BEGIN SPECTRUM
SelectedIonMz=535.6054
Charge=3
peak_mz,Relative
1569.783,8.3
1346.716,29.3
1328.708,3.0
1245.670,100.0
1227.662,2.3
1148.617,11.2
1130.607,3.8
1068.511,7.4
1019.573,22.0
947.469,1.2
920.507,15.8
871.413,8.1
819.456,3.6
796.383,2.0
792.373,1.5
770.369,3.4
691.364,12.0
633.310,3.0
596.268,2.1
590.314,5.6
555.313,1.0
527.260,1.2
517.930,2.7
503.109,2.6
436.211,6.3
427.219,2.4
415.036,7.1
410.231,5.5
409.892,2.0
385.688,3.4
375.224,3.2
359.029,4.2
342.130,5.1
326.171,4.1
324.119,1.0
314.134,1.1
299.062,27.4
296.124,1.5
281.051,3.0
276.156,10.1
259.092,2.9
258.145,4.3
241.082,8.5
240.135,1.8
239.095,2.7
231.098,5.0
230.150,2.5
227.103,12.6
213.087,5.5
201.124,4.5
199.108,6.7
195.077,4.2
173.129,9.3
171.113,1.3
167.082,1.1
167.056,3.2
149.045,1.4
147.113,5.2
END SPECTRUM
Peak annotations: 147.113 is y1 +K, 276.156 is y2 +E, 375.224 is y3 +V, 590.314 is y5 +SQ, 691.364 is y6 +T, 819.456 is y7 +K, 410.231 is y7^2, 920.507 is y8 +T, 1019.573 is y9 +V, 1148.617 is y10 +E, 1245.670 is y11 +P, 1346.716 is y12 +T, 259.092 is b2 +EE, 258.145 is y2-H2O, 1130.607 is y10-H2O, 1227.662 is y11-H2O, 1328.708 is y12-H2O, 241.082 is b2-H2O, 342.130 is b3-H2O, 231.098 is a2, 171.113 is internal TP-CO, 173.129 is internal VT-CO, 199.108 is internal TP, 201.124 is internal VT, 227.103 is internal PE, 230.150 is internal TK, 326.171 is internal PEV, 427.219 is internal TPEV, 555.313 is internal PEVTK
Putative IDs:
1. EETPEVTKTSQVEK - 99%
Modifications: none | Elemental formula: C67H113N17O28 | Theoretical neutral mass: 1603.7941 Da | Mass error: +0.2 ppm | Intensity explained: 72% | Backbone bonds with an ion: 11 of 13 | Protein: Microtubule-associated protein 1B (Map1b, P14873) | Neutral mass: 1603.794 Da

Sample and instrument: The material is from Mus musculus. Sample details: material: RNA pull-down eluate from differentiated neuronal cell lysate; extract: desthiobiotinylated RNA affinity purification. Cleavage enzyme: trypsin. Instrument used: Q Exactive HF. These are deconvoluted peaks, so an ion of higher charge, the precursor included, can appear at its 1+ m/z.